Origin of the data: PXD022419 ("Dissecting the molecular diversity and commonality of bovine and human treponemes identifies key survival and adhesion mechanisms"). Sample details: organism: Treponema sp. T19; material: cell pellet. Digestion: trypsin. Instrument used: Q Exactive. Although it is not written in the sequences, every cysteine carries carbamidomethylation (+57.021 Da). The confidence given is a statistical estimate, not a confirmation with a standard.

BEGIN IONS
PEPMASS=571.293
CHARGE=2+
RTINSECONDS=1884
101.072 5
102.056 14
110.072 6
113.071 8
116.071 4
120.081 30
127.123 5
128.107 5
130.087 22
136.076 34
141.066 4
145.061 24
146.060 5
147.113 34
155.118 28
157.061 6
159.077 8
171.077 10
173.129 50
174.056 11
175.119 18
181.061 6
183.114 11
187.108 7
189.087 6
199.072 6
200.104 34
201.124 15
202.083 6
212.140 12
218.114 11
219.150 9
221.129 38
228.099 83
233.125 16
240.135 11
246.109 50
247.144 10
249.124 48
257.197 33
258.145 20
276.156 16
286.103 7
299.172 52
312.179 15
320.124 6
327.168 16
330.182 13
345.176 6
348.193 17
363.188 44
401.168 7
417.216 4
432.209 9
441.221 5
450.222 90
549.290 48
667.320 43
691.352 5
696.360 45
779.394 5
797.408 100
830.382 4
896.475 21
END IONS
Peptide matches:
  SGTVTFVSSEK [very high]
Bonds covered: 9 of 10
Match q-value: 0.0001
Residues the ladder does not order: S1-G2
Peak identities:
- 147.113: y1
- 276.156: y2
- 363.188: y3
- 450.222: y4
- 549.290: y5
- 696.360: y6
- 797.408: y7
- 896.475: y8
- 145.061: b2
- 246.109: b3
- 345.176: b4
- 779.394: b8
- 130.087: y1-NH3
- 258.145: y2-H2O
- 432.209: y4-H2O
- 228.099: b3-H2O
- 327.168: b4-H2O
- 218.114: a3
- 141.066: internal GT-H2O
- 159.077: internal GT
- 173.129: internal TV-CO
- 183.114: internal TV-H2O
- 187.108: internal VS
- 201.124: internal TV
- 219.150: internal FV-CO
- 221.129: internal TF-CO
- 247.144: internal FV
- 249.124: internal TF
- 330.182: internal VTF-H2O
- 348.193: internal VTF
- 102.056: immonium E
- 120.081: immonium F